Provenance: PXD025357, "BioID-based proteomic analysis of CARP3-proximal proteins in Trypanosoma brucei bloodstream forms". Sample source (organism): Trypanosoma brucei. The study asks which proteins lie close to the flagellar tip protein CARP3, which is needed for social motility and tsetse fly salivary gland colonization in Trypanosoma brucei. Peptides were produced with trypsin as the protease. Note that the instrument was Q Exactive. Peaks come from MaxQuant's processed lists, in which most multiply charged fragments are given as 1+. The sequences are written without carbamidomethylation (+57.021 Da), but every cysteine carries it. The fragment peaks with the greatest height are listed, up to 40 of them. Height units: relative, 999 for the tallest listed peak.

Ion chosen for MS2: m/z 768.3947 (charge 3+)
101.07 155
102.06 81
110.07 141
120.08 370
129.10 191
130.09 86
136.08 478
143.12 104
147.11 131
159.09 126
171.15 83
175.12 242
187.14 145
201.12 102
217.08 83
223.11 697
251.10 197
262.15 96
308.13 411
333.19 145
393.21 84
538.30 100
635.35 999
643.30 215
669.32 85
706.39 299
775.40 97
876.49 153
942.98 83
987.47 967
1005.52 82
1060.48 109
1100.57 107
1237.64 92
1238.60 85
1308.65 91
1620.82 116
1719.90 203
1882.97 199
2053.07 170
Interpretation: SYGLYVAQLAHIPDDVLDSAR
Probability correct: 99%
Calculated mass: 2302.1594 Da; Mass error: +1.3 ppm; Bonds covered: 12 of 20; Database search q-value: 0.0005; Source protein: DNA mismatch repair protein, putative (Tb10.26.1030, Q389N7); Residues: 855-875; Observed mass: 2302.162 Da
Assigned peaks: 101.07: immonium Q | 110.07: immonium H | 136.08: immonium Y | 175.12: y1 | 223.11: a2 | 251.10: b2 | 308.13: b3 | 333.19: y3 | 775.40: y7 | 987.47: y9 | 1100.57: y10 | 1237.64: y11 | 1308.65: y12 | 1620.82: y15 | 1719.90: y16 | 1882.97: y17 | 2053.07: y19